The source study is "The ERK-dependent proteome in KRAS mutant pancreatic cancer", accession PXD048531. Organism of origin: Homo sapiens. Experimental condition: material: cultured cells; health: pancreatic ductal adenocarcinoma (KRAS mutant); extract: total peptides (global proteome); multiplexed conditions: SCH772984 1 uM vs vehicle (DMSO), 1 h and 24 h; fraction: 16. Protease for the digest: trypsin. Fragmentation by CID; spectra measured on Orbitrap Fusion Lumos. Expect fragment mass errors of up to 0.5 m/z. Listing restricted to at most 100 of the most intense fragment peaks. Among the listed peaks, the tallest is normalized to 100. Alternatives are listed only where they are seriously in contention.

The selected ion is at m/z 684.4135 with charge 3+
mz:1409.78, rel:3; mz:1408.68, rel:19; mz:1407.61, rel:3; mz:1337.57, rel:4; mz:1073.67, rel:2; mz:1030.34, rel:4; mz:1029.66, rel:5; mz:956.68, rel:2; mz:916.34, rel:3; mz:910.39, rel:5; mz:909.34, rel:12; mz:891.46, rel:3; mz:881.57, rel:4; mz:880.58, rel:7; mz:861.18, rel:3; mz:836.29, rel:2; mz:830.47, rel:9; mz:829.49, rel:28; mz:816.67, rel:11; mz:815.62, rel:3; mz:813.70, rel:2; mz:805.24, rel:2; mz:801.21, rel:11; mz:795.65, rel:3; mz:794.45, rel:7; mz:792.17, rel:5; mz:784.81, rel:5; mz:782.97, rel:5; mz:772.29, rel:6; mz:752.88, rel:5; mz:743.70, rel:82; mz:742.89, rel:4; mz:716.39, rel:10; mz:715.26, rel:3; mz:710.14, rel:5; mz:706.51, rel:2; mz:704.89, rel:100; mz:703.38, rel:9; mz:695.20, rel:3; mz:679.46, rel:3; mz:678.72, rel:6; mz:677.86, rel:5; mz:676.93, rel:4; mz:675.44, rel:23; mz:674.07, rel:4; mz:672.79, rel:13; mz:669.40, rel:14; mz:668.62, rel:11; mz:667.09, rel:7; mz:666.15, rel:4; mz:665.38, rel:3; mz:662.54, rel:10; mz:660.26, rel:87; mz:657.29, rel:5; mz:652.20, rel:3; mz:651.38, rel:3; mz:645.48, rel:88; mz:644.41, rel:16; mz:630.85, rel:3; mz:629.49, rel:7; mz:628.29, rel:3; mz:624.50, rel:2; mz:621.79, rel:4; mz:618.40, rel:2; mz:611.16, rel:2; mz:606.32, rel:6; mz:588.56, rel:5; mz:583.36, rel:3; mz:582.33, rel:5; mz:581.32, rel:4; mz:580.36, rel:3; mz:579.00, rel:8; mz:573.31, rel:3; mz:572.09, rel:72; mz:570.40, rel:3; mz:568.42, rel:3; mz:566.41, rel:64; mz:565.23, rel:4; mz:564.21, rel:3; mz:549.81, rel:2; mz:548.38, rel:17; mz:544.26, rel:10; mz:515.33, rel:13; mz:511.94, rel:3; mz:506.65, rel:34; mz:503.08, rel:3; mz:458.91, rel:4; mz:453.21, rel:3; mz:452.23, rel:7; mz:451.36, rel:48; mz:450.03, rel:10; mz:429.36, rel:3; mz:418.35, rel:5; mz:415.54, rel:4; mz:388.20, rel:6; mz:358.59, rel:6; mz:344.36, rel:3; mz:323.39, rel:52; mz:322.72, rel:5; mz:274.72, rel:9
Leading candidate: (+304.21)-IVQAISLLDDLDK(+304.21)
ID confidence: 0.99
Close rivals: -
Formula: C80[13C]14H161N17[15N]4O28; Theoretical neutral mass: 2050.2171 Da; Precursor error: +0.8 ppm; Explained intensity: 52%; Protein: Nucleolar protein 58 (NOP58, Q9Y2X3); Protein positions: 162-174; Observed mass: 2050.219 Da; Specificity: one end was not made by the enzyme
Assigned peaks:
323.39: b3^2
418.35: b1
450.03: b6-H2O^2
451.36: y1
452.23: y1 isotope
506.65: b7-H2O^2
511.94: y6^2
515.33: b7^2
548.38: y2-H2O
566.41: y2
568.42: y7^2
572.09: b8^2
645.48: b3
662.54: y3-NH3
668.62: y9^2
679.46: y3
716.39: b4
743.70: b11^2
794.45: y4
801.21: b12^2
829.49: b5
830.47: b5 isotope
891.46: y5-H2O
909.34: y5
910.39: y5 isotope
1029.66: b7